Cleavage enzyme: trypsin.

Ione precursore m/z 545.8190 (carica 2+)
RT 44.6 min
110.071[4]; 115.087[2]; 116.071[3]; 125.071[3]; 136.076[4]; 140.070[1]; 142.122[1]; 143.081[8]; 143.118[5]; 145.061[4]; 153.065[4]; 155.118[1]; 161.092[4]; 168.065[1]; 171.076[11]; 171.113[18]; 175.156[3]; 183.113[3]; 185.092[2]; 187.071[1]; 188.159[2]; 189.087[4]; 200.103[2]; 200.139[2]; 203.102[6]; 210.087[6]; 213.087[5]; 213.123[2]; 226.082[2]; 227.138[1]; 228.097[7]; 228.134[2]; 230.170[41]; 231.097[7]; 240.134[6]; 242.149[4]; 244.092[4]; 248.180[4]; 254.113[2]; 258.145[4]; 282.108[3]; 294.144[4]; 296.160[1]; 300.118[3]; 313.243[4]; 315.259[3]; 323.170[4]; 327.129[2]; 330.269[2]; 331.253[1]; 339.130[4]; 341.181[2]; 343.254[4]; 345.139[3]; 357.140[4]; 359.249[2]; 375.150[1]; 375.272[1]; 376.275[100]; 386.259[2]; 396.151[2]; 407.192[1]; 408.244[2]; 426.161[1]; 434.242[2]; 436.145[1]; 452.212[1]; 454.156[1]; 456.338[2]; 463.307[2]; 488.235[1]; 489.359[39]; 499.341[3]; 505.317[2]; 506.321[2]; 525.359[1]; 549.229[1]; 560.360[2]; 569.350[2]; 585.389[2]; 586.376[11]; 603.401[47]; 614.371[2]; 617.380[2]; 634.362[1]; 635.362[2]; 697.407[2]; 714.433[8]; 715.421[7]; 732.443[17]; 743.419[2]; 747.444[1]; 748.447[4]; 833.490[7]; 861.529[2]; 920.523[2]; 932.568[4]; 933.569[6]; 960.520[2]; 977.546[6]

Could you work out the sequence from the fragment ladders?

The precursor ion (m/z 545.8190, charge 2+) has a neutral mass of 1089.623 Da.

Reading the y ions from the C-terminus, with water plus a proton (19.018) as the start:
y1 376.275: +357.257 = K(+229.16)
y2 489.359: +113.084 = L/I
y3 603.401: +114.042 = N
y4 732.443: +129.042 = E
y5 833.490: +101.047 = T
y6 920.523: +87.033 = S
y7 977.546: +57.023 = G
Intact peptide (MH+) less the final y ion: 113.08 = L/I

b series (read from the N-terminus; start 1.007, a proton):
b2 171.113: +170.106 = a gap that could be A + V, or G + L/I
b3 258.145: +87.032 = S
b5 488.235: +230.090 = a gap that could be E + T, or M + V
Subtract the last b ion from the whole peptide (MH+, less water): 584.39 = a stretch of undetermined residues

The peptide matched here is IGSTENLK(tmt); its mass is calculated as 1089.623 Da. The masses do not tell L from I, so that choice is not read from the ladders.

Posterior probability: 0.99
Fragment ions:
376.275: y1 +K(tmt)
489.359: y2 +L
603.401: y3 +N
732.443: y4 +E
833.490: y5 +T
920.523: y6 +S
977.546: y7 +G
171.113: b2 +IG
258.145: b3 +S
488.235: b5 +TE
359.249: y1-NH3
585.389: y3-H2O
586.376: y3-NH3
714.433: y4-H2O
715.421: y4-NH3
408.244: y5-H2O^2
960.520: y7-NH3
240.134: b3-H2O
341.181: b4-H2O
143.118: a2
145.061: internal GS
161.092: internal ST-CO
171.076: internal ST-H2O
189.087: internal ST
200.139: internal NL-CO
203.102: internal TE-CO
213.087: internal TE-H2O
226.082: internal EN-H2O
228.134: internal NL
231.097: internal TE
244.092: internal EN
327.129: internal TEN-H2O
345.139: internal TEN
375.150: internal GSTE
230.170: cleaved tag